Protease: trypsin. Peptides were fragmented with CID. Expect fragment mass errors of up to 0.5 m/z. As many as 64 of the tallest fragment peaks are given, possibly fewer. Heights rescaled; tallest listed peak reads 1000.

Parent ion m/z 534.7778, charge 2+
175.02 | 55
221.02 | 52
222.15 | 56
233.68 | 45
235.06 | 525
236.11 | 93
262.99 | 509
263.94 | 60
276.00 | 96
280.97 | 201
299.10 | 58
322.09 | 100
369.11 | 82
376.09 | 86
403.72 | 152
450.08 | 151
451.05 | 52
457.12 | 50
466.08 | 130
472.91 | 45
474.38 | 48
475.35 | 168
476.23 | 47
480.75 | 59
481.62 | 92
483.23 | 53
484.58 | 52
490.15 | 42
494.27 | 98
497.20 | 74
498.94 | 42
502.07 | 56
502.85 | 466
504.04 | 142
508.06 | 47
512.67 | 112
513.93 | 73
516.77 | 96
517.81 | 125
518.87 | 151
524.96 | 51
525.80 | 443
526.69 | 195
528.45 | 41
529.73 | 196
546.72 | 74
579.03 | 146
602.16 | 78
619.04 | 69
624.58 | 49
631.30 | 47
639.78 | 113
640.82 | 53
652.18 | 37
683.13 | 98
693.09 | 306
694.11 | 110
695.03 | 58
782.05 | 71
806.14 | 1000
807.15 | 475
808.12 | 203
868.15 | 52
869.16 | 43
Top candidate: YVLNEQFR (prob. 99%)
Modified residues: none
Mass error: +1.0 ppm
Bonds covered: 6 of 7
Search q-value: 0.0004
Measured neutral mass: 1067.541 Da
Order taken from the database: Y1-V2
Labelled peaks:
175.02 | 55 (y1)
221.02 | 52 (?)
222.15 | 56 (?)
233.68 | 45 (?)
235.06 | 525 (a2)
236.11 | 93 (?)
262.99 | 509 (b2)
263.94 | 60 (?)
276.00 | 96 (?)
280.97 | 201 (?)
299.10 | 58 (?)
322.09 | 100 (y2)
369.11 | 82 (?)
376.09 | 86 (b3)
403.72 | 152 (y6(2+))
450.08 | 151 (y3)
451.05 | 52 (y3 13C)
457.12 | 50 (?)
466.08 | 130 (?)
472.91 | 45 (?)
474.38 | 48 (?)
475.35 | 168 (?)
476.23 | 47 (?)
480.75 | 59 (?)
481.62 | 92 (?)
483.23 | 53 (?)
484.58 | 52 (?)
490.15 | 42 (b4)
494.27 | 98 (?)
497.20 | 74 (?)
498.94 | 42 (?)
502.07 | 56 (?)
502.85 | 466 (?)
504.04 | 142 (?)
508.06 | 47 (?)
512.67 | 112 (?)
513.93 | 73 (?)
516.77 | 96 (?)
517.81 | 125 (?)
518.87 | 151 (?)
524.96 | 51 (?)
525.80 | 443 (precursor-H2O(2+))
526.69 | 195 (?)
528.45 | 41 (?)
529.73 | 196 (?)
546.72 | 74 (?)
579.03 | 146 (y4)
602.16 | 78 (b5-NH3)
619.04 | 69 (b5)
624.58 | 49 (?)
631.30 | 47 (?)
639.78 | 113 (?)
640.82 | 53 (?)
652.18 | 37 (?)
683.13 | 98 (?)
693.09 | 306 (y5)
694.11 | 110 (y5 13C)
695.03 | 58 (?)
782.05 | 71 (?)
806.14 | 1000 (y6)
807.15 | 475 (y6 13C)
808.12 | 203 (?)
868.15 | 52 (?)
869.16 | 43 (?)